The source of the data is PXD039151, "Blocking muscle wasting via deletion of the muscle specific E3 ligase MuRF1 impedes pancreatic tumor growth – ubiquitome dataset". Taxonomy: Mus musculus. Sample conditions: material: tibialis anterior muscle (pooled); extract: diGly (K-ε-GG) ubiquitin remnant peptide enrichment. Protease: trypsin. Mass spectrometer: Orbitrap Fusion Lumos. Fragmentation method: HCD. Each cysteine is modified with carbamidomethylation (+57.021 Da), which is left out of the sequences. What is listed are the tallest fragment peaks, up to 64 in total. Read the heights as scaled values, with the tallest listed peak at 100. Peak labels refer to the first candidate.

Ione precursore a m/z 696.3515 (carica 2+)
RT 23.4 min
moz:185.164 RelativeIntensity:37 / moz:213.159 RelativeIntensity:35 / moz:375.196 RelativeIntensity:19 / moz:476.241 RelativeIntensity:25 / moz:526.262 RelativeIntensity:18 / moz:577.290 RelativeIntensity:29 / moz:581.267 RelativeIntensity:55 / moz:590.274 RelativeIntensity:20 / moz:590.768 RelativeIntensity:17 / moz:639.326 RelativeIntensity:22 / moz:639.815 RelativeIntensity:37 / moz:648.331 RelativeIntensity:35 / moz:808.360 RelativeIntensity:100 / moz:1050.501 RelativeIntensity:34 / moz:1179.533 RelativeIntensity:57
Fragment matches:
a2 185.164
b2 213.159
y3 375.196
y4 476.241
y5 577.290
y9-18^2+ 581.267
y9^2+ 590.274
y10^2+ 639.815
y6 648.331
y7 808.360
y8 1050.501
y9 1179.533
Top hit: IVEK(gg)CATTAER (confident, 99%)
Mods: a diglycine remnant of ubiquitin on K4; Theoretical neutral mass: 1390.6875 Da; Error: +0.7 ppm; Explained intensity: 89%; Bonds covered: 8 of 10; Source protein: Titin (Ttn, A2ASS6); Organism: Mus musculus; Specificity: one end was not made by the enzyme; Residues the ladder does not order: A9-R11